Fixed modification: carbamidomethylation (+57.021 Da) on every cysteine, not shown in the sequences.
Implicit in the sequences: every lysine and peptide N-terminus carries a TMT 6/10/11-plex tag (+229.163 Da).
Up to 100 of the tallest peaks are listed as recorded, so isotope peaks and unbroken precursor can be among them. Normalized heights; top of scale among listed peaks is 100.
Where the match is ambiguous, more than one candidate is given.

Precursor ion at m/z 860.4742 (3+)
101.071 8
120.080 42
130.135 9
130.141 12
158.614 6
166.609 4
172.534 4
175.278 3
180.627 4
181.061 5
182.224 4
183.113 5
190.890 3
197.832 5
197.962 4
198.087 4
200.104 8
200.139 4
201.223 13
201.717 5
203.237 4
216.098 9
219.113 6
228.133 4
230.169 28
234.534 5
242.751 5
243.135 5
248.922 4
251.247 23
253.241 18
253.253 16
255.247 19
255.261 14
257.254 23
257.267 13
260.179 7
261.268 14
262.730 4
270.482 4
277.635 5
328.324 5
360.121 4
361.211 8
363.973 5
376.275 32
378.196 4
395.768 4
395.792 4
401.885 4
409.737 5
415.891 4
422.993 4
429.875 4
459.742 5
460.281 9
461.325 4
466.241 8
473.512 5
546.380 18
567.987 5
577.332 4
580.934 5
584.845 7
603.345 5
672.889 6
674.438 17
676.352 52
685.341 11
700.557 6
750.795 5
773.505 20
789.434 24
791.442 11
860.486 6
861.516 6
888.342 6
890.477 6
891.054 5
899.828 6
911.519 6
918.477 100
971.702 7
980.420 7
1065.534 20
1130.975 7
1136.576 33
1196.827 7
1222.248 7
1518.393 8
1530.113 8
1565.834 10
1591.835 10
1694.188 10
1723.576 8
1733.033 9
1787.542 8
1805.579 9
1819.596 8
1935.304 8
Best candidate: MVTDLEFAQVESQVVQGLK, probability 99%
Elemental formula: C109[13C]8H193N25[15N]2O35S; Calculated monoisotopic mass: 2578.4082 Da; Bond coverage: 10 of 18; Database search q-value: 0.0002; Neutral mass: 2578.401 Da; Order not fixed by the main ion series: T3-D4, F7-A8, Q9-V14, G17-L18
Annotation: 101.071 = Q immonium | 120.080 = F immonium | 130.135 = reporter ion | 130.141 = reporter ion | 230.169 = tag ion | 361.211 = b1 | 376.275 = y1 | 460.281 = b2 | 546.380 = y3 | 674.438 = y4 | 676.352 = b4 | 773.505 = y5 | 789.434 = b5 | 890.477 = a6 | 918.477 = b6 | 1136.576 = b8

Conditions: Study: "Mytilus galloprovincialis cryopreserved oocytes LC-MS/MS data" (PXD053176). Sample: Mytilus galloprovincialis. Cleaved with trypsin. Measured on LTQ Orbitrap Elite.